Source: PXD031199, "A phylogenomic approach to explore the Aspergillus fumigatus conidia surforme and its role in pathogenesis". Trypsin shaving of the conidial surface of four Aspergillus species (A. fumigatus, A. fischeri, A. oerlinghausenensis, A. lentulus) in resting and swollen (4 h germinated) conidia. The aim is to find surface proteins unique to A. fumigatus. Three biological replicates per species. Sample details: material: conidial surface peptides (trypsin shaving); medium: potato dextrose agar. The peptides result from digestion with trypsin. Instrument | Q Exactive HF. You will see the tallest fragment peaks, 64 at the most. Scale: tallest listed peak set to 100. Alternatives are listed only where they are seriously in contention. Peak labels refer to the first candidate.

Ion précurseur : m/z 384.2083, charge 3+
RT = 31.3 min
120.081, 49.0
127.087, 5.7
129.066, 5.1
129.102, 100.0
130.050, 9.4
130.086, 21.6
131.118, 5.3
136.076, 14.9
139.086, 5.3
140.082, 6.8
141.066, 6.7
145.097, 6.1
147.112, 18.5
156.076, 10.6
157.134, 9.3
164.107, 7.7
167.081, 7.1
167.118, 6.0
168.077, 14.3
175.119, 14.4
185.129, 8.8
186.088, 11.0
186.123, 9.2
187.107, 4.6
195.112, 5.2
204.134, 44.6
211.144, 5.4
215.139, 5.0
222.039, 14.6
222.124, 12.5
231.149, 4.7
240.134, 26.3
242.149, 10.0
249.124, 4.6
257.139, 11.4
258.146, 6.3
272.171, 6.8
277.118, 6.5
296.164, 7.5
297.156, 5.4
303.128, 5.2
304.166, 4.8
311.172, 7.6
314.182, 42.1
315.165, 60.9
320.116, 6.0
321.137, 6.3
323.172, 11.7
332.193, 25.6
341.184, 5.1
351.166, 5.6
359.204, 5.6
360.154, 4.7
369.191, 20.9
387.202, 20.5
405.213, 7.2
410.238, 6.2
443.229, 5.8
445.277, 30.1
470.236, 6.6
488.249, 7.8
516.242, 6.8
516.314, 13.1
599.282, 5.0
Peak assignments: 120.081 [Imm-F], 129.102 [y1-H2O], 130.086 [y1-NH3], 147.112 [y1], 186.123 [y2-H2O], 187.107 [y2-NH3], 204.134 [y2], 240.134 [b2-H2O], 258.146 [b2], 314.182 [y3-H2O], 315.165 [y3-NH3], 332.193 [y3], 387.202 [b3-H2O], 405.213 [b3], 445.277 [y4], 516.242 [b4-H2O], 516.314 [y5]
Sequence: EKFETAIQGK
Certainty: 0.99
Close rivals: none close
Mods: none
Formula: C51H83N13O17
Precursor error: +0.1 ppm
Matched intensity: 57%
Protein: Hydrophobic surface binding protein A-domain-containing protein (ALT_0314, A0AAN6BRX2)
Residues: 137-146
Precursor neutral mass: 1149.603 Da
Residues whose order the peaks leave open: E1-K2, E4-T5